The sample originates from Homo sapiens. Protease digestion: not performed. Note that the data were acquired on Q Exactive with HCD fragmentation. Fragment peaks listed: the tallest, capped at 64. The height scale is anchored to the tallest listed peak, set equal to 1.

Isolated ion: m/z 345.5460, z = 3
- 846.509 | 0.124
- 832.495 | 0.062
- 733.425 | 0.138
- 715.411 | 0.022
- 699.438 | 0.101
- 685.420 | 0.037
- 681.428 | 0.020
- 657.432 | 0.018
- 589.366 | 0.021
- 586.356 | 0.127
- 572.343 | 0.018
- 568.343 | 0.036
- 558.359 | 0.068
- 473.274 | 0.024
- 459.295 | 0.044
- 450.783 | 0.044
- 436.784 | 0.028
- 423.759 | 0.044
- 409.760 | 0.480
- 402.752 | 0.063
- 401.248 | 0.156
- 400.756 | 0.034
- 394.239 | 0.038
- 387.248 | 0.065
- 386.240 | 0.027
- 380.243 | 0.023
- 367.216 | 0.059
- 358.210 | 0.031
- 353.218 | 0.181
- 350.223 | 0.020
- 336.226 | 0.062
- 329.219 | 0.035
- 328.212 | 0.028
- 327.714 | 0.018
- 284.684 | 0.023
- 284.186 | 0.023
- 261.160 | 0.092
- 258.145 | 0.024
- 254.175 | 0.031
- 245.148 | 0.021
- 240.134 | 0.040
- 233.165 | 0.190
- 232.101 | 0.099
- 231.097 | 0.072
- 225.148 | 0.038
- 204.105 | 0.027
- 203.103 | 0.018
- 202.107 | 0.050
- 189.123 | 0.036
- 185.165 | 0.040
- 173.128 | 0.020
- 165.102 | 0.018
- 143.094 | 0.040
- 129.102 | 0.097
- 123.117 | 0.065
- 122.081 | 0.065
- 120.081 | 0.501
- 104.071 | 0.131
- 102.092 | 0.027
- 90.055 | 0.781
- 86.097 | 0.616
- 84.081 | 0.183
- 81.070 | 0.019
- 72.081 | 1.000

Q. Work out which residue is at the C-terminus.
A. A, that is, alanine.

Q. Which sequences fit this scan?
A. KEKSIFLVA - firm, 99%

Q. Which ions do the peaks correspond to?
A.
- imm V, 72.081
- y1, 90.055
- imm L/I, 86.097
- imm F, 120.081
- IF-CO internal, 233.165
- imm K-NH3, 84.081
- b6, 733.425
- b5, 586.356
- b7, 846.509
- IF internal, 261.160
- a5, 558.359
- b6^2, 367.216
- b7^2, 423.759
- b2-H2O, 240.134
- b5-H2O, 568.343
- y2, 189.123
- KSI internal, 329.219
- b6-H2O^2, 358.210
- b3, 386.240
- b4, 473.274
- b2, 258.145
- y7-H2O^2, 380.243
- b6-H2O, 715.411

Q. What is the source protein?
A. Signal peptidase complex subunit 2 (SPCS2, Q15005), residues 135 to 143.